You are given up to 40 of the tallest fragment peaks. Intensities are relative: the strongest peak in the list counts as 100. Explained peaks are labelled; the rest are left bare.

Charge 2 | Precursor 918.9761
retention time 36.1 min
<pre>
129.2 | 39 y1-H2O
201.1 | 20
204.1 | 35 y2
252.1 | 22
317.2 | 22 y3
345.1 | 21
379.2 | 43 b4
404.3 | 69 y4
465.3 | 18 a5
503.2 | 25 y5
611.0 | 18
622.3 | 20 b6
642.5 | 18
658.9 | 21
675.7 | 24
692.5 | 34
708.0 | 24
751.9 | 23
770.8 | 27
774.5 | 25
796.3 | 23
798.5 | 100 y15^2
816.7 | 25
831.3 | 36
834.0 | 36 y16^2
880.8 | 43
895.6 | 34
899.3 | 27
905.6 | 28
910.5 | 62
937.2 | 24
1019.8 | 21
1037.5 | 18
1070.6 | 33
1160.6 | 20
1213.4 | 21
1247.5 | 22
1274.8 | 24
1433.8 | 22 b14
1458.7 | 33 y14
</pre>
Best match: GLAHNETEQSGPLVSLGK, firm
PTMs: none; Precursor mass error: -0.1 ppm; Cleavages seen: 8 of 17; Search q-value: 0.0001; From protein: Mitogen-activated protein kinase-binding protein 1 (Mapkbp1, Q6NS57); Residues: 1308-1325; Measured neutral mass: 1835.938 Da; Order not fixed by the main ion series: G1-L2, N5-E6, T7-L13, G17-K18

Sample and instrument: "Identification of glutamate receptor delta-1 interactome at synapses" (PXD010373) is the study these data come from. The specimen is from Mus musculus. Conditions of this sample: strain: Swiss; material: brain synaptic membrane fraction; time: postnatal day 15; extract: immunoprecipitation, on-bead tryptic digest. Peptides were generated by digestion with trypsin. Run on Orbitrap Fusion Lumos, fragmented with HCD. MS2 resolution: low (0.5 m/z tolerance).